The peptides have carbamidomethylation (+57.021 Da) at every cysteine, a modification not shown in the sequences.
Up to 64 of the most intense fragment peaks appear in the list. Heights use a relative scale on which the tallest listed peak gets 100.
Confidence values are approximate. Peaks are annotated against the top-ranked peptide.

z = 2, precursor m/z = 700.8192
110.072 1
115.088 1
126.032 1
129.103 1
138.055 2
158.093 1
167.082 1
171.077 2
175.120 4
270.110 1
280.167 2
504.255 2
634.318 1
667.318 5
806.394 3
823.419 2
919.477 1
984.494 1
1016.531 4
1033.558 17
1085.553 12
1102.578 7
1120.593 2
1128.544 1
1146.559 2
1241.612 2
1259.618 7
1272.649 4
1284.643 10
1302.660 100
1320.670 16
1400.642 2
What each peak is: y(1) at 175.12; y(5) at 504.26; y(6) at 667.32; y(7) at 823.42; y(9) at 1033.56; y(1)-NH3 at 158.09; y(7)-NH3 at 806.39; y(8)-NH3 at 919.48; y(9)-NH3 at 1016.53; y(10)-H3PO4 at 1102.58; b(3)-H3PO4 at 270.11; b(9)-H3PO4 at 984.49; b(11)-H3PO4 at 1128.54; p at 1400.64
Interpretation: AES(ph)PIRYANSGR - near certain
Calculated monoisotopic mass: 1399.6245 Da
Precursor error: -0.5 ppm
Bond coverage: 5 of 11
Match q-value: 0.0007
Source protein: C2H2-type domain-containing protein (A0A913XY07)
Protein positions: 91-102
Neutral mass: 1399.624 Da
Residues whose order the peaks leave open: A1-S3, P4-I5, A8-G11

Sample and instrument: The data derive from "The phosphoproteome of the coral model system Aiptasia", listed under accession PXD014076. Species sampled: Exaiptasia diaphana. Experimental condition: material: whole anemones; extract: TiO2 phosphopeptide enrichment after high pH fractionation. Cleaved with trypsin. Fragment peaks have been charge-reduced to 1+ wherever their charge could be determined.